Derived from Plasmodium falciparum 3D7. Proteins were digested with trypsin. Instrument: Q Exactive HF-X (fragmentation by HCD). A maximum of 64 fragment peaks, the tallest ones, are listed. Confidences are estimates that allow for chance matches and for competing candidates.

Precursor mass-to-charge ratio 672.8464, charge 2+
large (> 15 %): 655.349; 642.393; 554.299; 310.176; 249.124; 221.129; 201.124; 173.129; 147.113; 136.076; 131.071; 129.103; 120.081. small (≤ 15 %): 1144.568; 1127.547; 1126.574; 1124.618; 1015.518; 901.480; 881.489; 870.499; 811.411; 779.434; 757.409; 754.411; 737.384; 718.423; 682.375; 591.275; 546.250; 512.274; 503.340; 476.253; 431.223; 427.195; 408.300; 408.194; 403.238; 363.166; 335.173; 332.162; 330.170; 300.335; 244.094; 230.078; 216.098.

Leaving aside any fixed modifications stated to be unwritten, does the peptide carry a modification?
Nope.

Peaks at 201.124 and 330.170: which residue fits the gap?
Observed 129.046, residue mass 129.043, matched to glutamate (E).

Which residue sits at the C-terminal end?
Lysine, written K.

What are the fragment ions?
173.129 (a2); 120.081 (Imm-F); 554.299 (y4); 201.124 (b2); 136.076 (Imm-Y); 129.103 (y1-H2O); 655.349 (y5); 147.113 (y1); 310.176 (y2); 754.411 (y6); 1144.568 (y9); 1015.518 (y8); 244.094 (int(EN)); 901.480 (y7); 216.098 (int(EN-CO)); 330.170 (b3); 408.194 (int(PFY)); 1126.574 (y9-H2O); 1127.547 (y9-NH3); 737.384 (y6-NH3); 591.275 (b5)

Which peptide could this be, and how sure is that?
SIENFVTPFYK (near certain, 99%)